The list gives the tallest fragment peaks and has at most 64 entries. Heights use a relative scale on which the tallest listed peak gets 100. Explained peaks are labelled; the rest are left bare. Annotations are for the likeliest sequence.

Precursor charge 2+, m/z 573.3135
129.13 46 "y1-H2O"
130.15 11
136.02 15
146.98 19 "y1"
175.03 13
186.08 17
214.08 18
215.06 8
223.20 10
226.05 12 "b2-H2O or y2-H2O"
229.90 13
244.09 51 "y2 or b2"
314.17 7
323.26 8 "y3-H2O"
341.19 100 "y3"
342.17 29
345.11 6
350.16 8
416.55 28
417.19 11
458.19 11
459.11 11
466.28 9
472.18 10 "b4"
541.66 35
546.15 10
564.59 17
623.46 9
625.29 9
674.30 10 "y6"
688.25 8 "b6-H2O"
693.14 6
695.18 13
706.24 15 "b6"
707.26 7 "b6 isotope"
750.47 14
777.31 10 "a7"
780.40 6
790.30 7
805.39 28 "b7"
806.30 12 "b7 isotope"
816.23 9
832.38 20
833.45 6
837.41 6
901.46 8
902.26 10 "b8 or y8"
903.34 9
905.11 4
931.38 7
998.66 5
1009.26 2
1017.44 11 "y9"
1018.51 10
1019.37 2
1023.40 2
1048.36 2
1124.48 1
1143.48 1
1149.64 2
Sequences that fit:
* KDIDSFVPPK | 99%
Modified residues: none
Formula: C53H84N12O16
Calculated mass: 1144.6128 Da
Backbone bonds with an ion: 5 of 9
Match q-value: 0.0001

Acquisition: Biological source: Xenopus laevis. Recorded for this sample: material: egg extract; extract: biotinylated H3.3 N-terminal tail peptide pull-down, streptavidin beads. Proteolytic enzyme: trypsin. MS/MS on Orbitrap Fusion, fragmentation by HCD. MS2 resolution: low (0.5 m/z tolerance).